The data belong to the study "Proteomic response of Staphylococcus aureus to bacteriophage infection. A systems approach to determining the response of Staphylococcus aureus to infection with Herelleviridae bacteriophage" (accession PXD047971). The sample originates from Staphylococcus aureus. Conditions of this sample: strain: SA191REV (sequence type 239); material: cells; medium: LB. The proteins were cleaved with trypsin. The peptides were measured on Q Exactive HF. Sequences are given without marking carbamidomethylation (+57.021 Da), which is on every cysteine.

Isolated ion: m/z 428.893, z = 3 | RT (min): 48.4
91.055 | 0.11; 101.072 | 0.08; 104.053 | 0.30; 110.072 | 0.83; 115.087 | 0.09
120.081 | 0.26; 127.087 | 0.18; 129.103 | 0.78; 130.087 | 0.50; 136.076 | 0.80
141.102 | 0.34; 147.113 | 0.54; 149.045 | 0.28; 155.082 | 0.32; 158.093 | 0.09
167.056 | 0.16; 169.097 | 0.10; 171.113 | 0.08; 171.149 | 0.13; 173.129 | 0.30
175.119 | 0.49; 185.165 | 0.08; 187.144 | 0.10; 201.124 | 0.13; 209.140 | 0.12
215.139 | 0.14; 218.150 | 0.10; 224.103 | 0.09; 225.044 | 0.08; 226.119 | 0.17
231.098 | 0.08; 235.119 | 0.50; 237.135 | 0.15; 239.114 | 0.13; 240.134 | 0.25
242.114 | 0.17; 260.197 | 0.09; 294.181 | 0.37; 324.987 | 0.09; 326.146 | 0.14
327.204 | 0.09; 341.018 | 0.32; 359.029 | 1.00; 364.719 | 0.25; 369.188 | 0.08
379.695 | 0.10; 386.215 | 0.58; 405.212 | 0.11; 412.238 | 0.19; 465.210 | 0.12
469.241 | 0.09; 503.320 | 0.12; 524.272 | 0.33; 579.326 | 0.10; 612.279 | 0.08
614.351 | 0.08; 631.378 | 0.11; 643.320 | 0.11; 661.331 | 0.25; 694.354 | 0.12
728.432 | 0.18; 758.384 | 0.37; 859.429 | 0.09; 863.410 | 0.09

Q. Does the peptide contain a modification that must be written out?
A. No reportable modification.

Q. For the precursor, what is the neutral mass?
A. 1283.657 Da [(m/z − 1.00728) × 3].

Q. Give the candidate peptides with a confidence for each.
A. APGSITPHTEFK (prob. 0.99)

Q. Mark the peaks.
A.
* 110.072 = immonium H
* 120.081 = immonium F
* 129.103 = y1-H2O
* 130.087 = y1-NH3
* 141.102 = a2
* 147.113 = y1
* 169.097 = b2
* 224.103 = PGS-H2O internal
* 226.119 = b3
* 242.114 = PGS internal
* 294.181 = y2
* 379.695 = y6^2+
* 405.212 = y3-H2O
* 465.210 = PHTE internal
* 524.272 = y4
* 612.279 = PHTEF internal
* 643.320 = y5-H2O
* 661.331 = y5
* 758.384 = y6
* 859.429 = y7